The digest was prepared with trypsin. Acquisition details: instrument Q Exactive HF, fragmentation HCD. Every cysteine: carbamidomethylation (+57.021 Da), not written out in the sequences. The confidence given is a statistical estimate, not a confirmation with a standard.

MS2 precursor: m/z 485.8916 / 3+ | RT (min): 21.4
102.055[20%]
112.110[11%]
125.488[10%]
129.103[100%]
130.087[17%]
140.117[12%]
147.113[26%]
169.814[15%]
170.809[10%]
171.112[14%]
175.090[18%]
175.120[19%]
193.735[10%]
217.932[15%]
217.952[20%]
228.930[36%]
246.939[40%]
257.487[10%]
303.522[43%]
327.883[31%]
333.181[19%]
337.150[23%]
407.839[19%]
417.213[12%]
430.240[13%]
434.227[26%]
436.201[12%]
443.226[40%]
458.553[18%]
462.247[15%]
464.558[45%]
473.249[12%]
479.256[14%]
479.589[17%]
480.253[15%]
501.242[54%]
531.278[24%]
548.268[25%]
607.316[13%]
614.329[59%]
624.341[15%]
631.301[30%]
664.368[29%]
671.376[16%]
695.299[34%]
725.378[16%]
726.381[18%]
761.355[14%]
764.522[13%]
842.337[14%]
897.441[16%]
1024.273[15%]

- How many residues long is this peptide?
  Residues: 12.

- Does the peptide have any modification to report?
  Modified: yes (oxidation on M6 and oxidation on M7).

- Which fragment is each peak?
  m/z 147.113: y_1
m/z 333.181: y_3
m/z 434.227: y_4
m/z 548.268: y_5
m/z 695.299: y_6
m/z 842.337: y_7
m/z 501.242: b_4
m/z 614.329: b_5
m/z 761.355: b_6
m/z 129.103: y_1-H2O
m/z 130.087: y_1-NH3
m/z 631.301: y_6-CH4SO
m/z 473.249: a_4
m/z 464.558: parent-CH4SO 3+
m/z 102.055: E immonium

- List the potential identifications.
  {"NRTELM[+15.9949]M[+15.9949]NTGEK": 0.99}

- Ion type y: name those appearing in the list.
  y1, y3, y4, y5, y6 and y7.

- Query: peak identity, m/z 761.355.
  Peak m/z 761.355 -> b_6: the first 6 residues (NRTELM), charge 1+.

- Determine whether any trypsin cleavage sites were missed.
  missed=1; after R2.